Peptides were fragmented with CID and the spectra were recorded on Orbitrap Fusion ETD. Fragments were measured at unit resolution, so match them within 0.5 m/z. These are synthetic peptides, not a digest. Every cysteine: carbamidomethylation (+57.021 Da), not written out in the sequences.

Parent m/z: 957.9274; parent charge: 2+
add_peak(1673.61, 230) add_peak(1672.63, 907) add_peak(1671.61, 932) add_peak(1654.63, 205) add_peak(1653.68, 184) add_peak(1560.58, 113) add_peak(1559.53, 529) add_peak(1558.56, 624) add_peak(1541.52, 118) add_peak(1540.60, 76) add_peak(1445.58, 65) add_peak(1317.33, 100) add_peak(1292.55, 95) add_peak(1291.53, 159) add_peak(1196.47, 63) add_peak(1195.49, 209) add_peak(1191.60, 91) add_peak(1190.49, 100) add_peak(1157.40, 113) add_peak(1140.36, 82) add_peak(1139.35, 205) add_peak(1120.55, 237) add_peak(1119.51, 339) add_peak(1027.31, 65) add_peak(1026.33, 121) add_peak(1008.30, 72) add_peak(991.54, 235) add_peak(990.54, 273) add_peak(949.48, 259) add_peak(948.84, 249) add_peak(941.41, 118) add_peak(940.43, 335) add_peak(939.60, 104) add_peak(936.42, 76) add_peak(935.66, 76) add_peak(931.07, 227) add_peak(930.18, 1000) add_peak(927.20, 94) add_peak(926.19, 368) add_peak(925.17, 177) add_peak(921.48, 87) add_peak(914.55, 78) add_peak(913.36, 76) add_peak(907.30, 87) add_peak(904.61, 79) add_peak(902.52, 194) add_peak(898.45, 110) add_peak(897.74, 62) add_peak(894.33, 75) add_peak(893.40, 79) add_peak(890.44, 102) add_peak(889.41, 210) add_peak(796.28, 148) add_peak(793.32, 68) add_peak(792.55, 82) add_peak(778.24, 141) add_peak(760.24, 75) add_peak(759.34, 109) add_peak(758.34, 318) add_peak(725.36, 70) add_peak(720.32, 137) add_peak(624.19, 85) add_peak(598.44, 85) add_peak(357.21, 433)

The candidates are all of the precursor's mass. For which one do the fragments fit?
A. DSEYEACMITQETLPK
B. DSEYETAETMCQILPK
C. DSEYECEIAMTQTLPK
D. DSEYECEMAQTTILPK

B
b and y ions matched to peaks: 6 for A, 19 for B, 9 for C and 8 for D.

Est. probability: 0.99
Fragment ions: 1671.61 = b14; 1672.63 = b14 isotope; 1558.56 = b13; 1559.53 = b13 isotope; 357.21 = y3; 1119.51 = y9; 758.34 = y6; 990.54 = y8; 948.84 = precursor-H2O++; 1120.55 = y9 isotope; 889.41 = y7; 1139.35 = b10-H2O; 1654.63 = b14-NH3; 1653.68 = b14-H2O; 925.17 = b8; 1291.53 = y11; 796.28 = b7; 778.24 = b7-H2O; 1026.33 = b9; 1541.52 = b13-NH3; 1157.40 = b10; 759.34 = y6 isotope; 890.44 = y7 isotope; 1317.33 = b11; 1190.49 = y10; 1292.55 = y11 isotope; 1191.60 = y10 isotope; 907.30 = b8-H2O; 624.19 = b5; 598.44 = y5; 1140.36 = b10-H2O isotope; 792.55 = y13++; 1540.60 = b13-H2O; 1008.30 = b9-H2O; 725.36 = b6; 1445.58 = b12; 1027.31 = b9 isotope